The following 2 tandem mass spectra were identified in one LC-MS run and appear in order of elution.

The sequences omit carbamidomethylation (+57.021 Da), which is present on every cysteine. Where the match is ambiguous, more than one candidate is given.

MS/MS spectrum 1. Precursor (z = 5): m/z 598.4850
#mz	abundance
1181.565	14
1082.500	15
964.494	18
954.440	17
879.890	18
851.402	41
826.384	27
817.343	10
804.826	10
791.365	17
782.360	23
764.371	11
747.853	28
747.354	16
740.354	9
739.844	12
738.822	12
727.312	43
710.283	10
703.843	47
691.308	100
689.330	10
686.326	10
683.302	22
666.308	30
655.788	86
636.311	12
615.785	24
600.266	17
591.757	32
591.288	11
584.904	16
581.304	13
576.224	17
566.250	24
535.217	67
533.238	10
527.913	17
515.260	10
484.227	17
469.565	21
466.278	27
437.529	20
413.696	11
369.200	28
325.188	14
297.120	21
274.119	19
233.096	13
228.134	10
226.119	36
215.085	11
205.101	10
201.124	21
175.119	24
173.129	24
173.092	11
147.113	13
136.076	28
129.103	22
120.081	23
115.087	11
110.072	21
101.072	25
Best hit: RHCAYEHDIQALSPQVQQVQDDGHR with an M+1 precursor (probable)
Modifications: only the fixed ones
What each peak is:
  175.119 y1
  369.200 y3
  484.227 y4
  727.312 y6
  826.384 y7
  413.696 y7^2
  954.440 y8
  1082.500 y9
  1181.565 y10
  591.288 y10^2
  703.843 y12^2
  469.565 y12^3
  747.354 y13^2
  817.343 b6
  535.217 b8^2
  591.757 b9^2
  655.788 b10^2
  437.529 b10^3
  691.308 b11^2
  747.853 b12^2
  791.365 b13^2
  527.913 b13^3
  710.283 y6-17
  533.238 y9-17^2
  782.360 b13-18^2
  173.129 internal-LS-28
  201.124 internal-LS
  226.119 internal-PQ
  228.134 internal-QV
  325.188 internal-PQV
  581.304 internal-PQVQQ
  101.072 Imm-Q
  110.072 Imm-H
  136.076 Imm-Y

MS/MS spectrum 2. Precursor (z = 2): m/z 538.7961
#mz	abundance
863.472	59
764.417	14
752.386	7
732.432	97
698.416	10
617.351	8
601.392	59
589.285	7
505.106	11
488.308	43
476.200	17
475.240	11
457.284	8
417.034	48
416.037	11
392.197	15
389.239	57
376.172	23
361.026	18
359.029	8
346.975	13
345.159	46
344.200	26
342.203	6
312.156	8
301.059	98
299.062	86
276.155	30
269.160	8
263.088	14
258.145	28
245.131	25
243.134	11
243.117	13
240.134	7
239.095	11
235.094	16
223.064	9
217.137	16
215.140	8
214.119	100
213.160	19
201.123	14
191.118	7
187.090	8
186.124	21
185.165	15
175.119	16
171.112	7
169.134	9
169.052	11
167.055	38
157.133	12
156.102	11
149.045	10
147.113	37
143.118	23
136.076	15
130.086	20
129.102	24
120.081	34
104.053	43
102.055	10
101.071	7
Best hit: [Carbamyl]-GLMMLVLEK (secure)
Modifications: carbamylation on the N-terminus
Precursor mass error: +0.6 ppm
What each peak is:
  147.113 y1
  276.155 y2
  389.239 y3
  488.308 y4
  601.392 y5
  732.432 y6
  863.472 y7
  214.119 b2
  345.159 b3
  476.200 b4
  589.285 b5
  129.102 y1-18
  130.086 y1-17
  258.145 y2-18
  186.124 a2
  185.165 internal-LV-28
  213.160 internal-LV
  215.140 internal-LE-28
  217.137 internal-LM-28
  235.094 internal-MM-28
  243.134 internal-LE
  245.131 internal-LM
  263.088 internal-MM
  342.203 internal-VLE
  344.200 internal-MLV
  376.172 internal-LMM
  457.284 internal-MLVL
  475.240 internal-MMLV
  102.055 Imm-E
  104.053 Imm-M

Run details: In terms of species, the sample is from Homo sapiens. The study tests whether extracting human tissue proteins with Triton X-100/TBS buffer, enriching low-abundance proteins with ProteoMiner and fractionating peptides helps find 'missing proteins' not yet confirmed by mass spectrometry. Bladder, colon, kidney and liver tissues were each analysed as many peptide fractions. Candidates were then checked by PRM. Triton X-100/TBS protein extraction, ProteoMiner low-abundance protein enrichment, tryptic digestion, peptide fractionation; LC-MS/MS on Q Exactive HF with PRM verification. Sample details: material: bladder tissue; method: LC-MS/MS, Q Exactive HF. Proteins were cut into peptides with trypsin. The data were collected using HCD fragmentation.